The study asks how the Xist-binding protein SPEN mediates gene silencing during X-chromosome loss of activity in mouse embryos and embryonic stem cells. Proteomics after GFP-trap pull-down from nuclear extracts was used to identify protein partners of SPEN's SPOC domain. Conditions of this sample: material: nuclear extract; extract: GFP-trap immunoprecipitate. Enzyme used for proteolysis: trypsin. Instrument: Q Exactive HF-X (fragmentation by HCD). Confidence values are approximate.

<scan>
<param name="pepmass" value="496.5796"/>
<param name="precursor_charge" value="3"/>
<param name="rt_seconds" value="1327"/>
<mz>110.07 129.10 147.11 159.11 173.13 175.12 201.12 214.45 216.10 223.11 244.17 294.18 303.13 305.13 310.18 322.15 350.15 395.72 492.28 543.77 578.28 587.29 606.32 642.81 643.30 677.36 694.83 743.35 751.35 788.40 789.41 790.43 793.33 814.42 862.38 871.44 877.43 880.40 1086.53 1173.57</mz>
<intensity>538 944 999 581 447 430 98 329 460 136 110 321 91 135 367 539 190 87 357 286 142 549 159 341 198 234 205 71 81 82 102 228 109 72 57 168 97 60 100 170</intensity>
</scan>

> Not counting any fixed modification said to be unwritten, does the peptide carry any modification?
No, nothing to report.

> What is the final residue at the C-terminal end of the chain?
Lysine (K)

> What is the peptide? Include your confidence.
VSQSGGTGHANPTFK - 99%

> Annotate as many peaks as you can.
147.11	y1
129.10	y1-H2O
159.11	a2
587.29	y12++
110.07	immonium H
216.10	internal SQ
492.28	y4
642.81	y13-NH3++
294.18	y2
543.77	y11++
677.36	y6
694.83	y14++
1173.57	y12
871.44	y8
606.32	y5
578.28	y12-H2O++
1086.53	y11
303.13	internal SQS
814.42	y7

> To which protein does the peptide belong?
Disintegrin and metalloproteinase domain-containing protein 19 (Adam19, O35674), residues 754 to 768.

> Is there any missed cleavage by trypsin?
The peptide contains none.

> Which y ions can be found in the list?
y1, y2, y4, y5, y6, y7, y8, y11, y12 and y14.

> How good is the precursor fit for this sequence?
Theory gives m/z 496.5794; the error is then +0.3 ppm.